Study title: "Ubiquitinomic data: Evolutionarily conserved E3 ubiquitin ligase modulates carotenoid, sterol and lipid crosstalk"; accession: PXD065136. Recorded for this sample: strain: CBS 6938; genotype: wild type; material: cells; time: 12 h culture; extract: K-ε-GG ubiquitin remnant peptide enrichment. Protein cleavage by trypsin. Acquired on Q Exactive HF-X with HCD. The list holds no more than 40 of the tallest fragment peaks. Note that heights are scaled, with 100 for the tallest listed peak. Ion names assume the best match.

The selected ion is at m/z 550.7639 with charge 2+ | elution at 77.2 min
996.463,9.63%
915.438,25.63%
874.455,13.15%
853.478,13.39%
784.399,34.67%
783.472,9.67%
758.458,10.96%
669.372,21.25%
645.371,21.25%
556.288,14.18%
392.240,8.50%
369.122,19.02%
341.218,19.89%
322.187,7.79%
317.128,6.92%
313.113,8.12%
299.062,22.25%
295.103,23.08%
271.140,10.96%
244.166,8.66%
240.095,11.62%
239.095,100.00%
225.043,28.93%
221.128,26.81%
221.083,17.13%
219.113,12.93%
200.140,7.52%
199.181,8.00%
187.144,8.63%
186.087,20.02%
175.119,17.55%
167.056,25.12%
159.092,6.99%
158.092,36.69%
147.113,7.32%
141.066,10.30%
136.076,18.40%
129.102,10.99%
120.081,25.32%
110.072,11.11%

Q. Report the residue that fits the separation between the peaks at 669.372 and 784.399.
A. The interval measures 115.027 and matches aspartate (D), residue mass 115.027.

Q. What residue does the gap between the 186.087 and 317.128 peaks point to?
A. The spacing of 131.041 matches methionine (M), whose residue mass is 131.040.

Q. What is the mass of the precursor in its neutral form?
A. Evaluating 2 × (m/z − 1.00728) gives 1099.513 Da.

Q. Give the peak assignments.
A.
175.119,y1 +R
556.288,y4 +YFA
669.372,y5 +L
784.399,y6 +D
915.438,y7 +M
186.087,b2 +NA
317.128,b3 +M
158.092,a2
120.081,imm F
136.076,imm Y

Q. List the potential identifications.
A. NAMDLYFAR (firm, 99%)

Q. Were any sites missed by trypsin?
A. There are none.